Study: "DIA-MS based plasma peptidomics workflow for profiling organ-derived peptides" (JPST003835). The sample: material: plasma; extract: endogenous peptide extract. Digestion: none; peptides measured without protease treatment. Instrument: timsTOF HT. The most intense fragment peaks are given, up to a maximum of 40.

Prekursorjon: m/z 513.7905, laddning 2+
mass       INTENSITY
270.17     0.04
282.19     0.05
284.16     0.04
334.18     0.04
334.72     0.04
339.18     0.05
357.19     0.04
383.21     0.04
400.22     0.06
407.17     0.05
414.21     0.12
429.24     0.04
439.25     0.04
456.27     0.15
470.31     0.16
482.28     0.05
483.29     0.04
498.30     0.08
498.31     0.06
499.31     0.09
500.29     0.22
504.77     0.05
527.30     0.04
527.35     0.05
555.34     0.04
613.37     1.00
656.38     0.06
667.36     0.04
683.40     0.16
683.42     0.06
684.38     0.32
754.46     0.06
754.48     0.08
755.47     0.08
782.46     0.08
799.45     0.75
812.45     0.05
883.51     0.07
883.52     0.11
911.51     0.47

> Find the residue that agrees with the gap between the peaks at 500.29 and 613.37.
It works out to 113.08, which fits leucine or isoleucine (L/I) (residue mass 113.08).

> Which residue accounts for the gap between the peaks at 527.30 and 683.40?
Measured gap 156.10 versus residue mass 156.10: a match to arginine (R).

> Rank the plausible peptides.
GGLWLRVEP (99%)

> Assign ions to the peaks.
500.29 (y4); 613.37 (y5 +L); 799.45 (y6 +W); 414.21 (b4); 527.30 (b5 +L); 683.40 (b6 +R); 782.46 (b7 +V); 911.51 (b8 +E); 482.28 (y4-H2O); 754.48 (a7); 883.52 (a8); 357.19 (int(GLW)); 456.27 (int(WLR)); 498.31 (int(LRVE)); 555.34 (int(WLRV))